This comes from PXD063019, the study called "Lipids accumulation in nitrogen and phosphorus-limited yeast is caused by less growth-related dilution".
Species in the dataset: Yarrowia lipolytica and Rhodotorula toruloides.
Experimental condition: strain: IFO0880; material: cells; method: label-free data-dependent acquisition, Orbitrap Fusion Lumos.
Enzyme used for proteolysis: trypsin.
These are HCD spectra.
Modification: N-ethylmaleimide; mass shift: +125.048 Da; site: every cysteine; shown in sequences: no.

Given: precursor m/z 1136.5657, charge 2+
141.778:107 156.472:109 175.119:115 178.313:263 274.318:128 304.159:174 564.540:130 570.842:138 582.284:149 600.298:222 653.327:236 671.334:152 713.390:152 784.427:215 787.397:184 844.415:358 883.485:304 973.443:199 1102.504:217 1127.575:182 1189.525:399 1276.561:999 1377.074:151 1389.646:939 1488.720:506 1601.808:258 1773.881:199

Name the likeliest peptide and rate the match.
ALGDAATALVLSSEEGPASVEER 0.99

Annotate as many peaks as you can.
175.119 (y_1+) | 304.159 (y_2+) | 582.284 (b_7-H2O+) | 600.298 (b_7+) | 653.327 (b_8-H2O+) | 671.334 (b_8+) | 784.427 (b_9+) | 787.397 (y_7+) | 844.415 (y_8+) | 883.485 (b_10+) | 973.443 (y_9+) | 1102.504 (y_10+) | 1127.575 (precursor-H2O++) | 1189.525 (y_11+) | 1276.561 (y_12+) | 1389.646 (y_13+) | 1488.720 (y_14+) | 1601.808 (y_15+) | 1773.881 (y_17+)

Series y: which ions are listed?
y1, y2, y7, y8, y9, y10, y11, y12, y13, y14, y15 and y17.